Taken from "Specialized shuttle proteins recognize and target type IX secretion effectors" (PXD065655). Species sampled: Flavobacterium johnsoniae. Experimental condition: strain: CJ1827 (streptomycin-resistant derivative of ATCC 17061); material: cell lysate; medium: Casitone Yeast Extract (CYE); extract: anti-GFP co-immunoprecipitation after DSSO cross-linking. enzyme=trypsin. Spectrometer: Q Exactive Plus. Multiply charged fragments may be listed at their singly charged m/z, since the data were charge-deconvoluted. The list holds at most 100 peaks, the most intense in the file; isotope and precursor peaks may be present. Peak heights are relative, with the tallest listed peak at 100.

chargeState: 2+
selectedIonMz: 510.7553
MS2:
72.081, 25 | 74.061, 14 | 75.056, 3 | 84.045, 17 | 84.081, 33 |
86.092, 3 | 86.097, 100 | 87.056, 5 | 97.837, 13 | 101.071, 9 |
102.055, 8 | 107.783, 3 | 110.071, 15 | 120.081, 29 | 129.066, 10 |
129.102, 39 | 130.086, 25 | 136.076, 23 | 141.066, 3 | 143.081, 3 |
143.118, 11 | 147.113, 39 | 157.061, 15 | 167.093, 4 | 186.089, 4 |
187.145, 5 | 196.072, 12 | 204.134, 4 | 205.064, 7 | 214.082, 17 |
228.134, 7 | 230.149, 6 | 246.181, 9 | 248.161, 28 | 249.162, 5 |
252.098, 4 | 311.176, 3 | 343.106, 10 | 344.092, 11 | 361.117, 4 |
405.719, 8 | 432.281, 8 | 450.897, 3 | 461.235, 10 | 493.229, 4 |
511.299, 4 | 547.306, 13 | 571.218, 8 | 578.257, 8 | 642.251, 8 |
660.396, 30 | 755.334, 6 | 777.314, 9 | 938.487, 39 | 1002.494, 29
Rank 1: [Formyl]-QGM[Oxidation]IDALTK
ID confidence: 0.80
Next best: something unlisted [0.20]
Annotated peaks: 74.061 = Imm-T, 84.045 = Imm-Q-NH3, 84.081 = Imm-K-NH3, 86.097 = Imm-L/I, 101.071 = Imm-Q, 129.066 = a1, 129.102 = y1-H2O, 130.086 = y1-NH3, 147.113 = y1, 157.061 = b1, 186.089 = a2, 196.072 = b2-H2O, 205.064 = internal GM[Oxidation], 214.082 = b2, 230.149 = y2-H2O, 248.161 = y2, 249.162 = y2 M+1, 343.106 = b3-H2O, 344.092 = b3-NH3, 361.117 = b3, 432.281 = y4, 547.306 = y5, 571.218 = b5-H2O, 642.251 = b6-H2O, 660.396 = y6, 755.334 = b7-H2O